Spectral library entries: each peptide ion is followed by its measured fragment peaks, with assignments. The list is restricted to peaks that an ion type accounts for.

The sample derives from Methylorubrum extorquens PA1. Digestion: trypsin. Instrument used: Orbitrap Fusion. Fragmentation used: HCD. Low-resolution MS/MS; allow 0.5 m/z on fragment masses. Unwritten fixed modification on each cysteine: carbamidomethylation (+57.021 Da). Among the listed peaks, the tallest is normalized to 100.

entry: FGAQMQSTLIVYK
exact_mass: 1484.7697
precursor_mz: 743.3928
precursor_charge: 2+
m_z: [129.2, 187.2, 205.2, 276.1, 310.3, 404.2, 409.3, 522.4, 734.4, 823.5, 951.5, 1082.6, 1083.7, 1159.6]
y: [52, 35, 63, 31, 100, 54, 40, 62, 71, 83, 46, 42, 25, 22]
ann: ["y1-H2O", "b2-H2O", "b2", "b3", "y2", "b4", "y3", "y4", "precursor-H2O++", "y7", "y8", "y9", "y9 isotope", "b11-NH3"]
ID confidence: 99%

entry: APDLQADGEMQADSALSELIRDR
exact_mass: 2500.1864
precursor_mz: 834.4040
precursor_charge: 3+
m_z: [169.1, 175.2, 284.1, 397.2, 508.2, 525.3, 537.0, 580.6, 803.2, 810.9, 828.7, 896.3, 953.8, 989.2, 1053.4, 1167.4]
y: [11, 6, 18, 17, 9, 22, 5, 42, 27, 38, 25, 100, 90, 99, 72, 35]
ann: ["b2", "y1", "b3", "b4", "b5-NH3", "b5", "y9++", "y10++", "y14++", "y22+++", "precursor-H2O+++", "y16++", "y17++", "y18++", "y19++", "y21++"]
ID confidence: 99%